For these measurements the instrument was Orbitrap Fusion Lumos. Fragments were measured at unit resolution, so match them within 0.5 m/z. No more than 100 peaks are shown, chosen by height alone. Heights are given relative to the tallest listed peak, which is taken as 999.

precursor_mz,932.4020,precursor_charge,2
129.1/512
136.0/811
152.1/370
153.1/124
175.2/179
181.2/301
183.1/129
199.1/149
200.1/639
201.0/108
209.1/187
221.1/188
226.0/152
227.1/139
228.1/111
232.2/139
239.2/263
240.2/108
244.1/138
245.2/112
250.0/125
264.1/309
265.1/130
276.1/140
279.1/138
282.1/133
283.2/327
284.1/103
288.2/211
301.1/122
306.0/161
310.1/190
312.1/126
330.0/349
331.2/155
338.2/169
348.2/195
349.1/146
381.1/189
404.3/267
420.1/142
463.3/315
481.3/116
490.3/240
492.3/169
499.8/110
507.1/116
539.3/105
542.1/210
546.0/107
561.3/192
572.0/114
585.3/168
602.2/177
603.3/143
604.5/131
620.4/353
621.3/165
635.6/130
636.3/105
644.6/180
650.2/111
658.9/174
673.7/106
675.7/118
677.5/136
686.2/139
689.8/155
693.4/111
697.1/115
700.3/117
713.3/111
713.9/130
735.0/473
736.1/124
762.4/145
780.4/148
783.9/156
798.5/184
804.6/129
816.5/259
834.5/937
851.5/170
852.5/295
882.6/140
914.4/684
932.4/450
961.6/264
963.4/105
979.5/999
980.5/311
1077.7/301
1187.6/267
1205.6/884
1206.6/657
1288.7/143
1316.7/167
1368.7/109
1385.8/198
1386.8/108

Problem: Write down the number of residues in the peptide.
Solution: Residues: 15.

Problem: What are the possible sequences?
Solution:
* AKT(ph)PT(ph)PEPFDSETRK (prob. 0.99)

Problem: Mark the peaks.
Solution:
- y1-H2O, 129.1
- b2-NH3, 183.1
- b2, 200.1
- b3-H3PO4, 283.2
- b3, 381.1
- y3, 404.3
- y8^2, 490.3
- b5-H3PO4, 561.3
- y5, 620.4
- y5 M+1, 621.3
- y7, 882.6
- y8, 979.5
- y8 M+1, 980.5
- y10-H2O, 1187.6
- y10, 1205.6
- y10 M+1, 1206.6
- y11-H3PO4, 1288.7
- y11-H2O, 1368.7